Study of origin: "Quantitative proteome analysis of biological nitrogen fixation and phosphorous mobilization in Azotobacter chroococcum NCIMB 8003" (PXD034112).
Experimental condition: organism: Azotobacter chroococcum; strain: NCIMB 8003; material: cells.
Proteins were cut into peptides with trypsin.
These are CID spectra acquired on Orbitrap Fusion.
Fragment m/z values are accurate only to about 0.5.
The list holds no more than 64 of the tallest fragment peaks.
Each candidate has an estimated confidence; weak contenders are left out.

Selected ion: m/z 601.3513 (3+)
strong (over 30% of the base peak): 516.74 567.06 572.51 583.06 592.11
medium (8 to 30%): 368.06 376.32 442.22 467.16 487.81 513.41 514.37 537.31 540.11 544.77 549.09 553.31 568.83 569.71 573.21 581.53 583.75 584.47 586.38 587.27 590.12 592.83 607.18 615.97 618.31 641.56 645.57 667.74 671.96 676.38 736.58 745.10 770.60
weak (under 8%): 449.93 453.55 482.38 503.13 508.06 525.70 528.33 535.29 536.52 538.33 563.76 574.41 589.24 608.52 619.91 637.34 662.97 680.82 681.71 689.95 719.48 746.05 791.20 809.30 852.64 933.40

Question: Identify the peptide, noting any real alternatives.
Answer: NAQHRPSIKEKAPVAR, probability 0.99

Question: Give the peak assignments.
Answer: 516.74 b(9)++, 572.51 b(10)-H2O++, 513.41 y(5)+, 645.57 b(11)++, 770.60 y(7)+, 641.56 y(6)+, 745.10 y(13)++, 442.22 y(4)+, 676.38 y(12)++ or a(6)+, 581.53 b(10)++, 809.30 y(14)++, 449.93 y(8)++

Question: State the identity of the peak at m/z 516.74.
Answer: The peak at m/z 516.74 is b(9)++: the first 9 residues (NAQHRPSIK), charge 2+.

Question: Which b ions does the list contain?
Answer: b9, b10 and b11.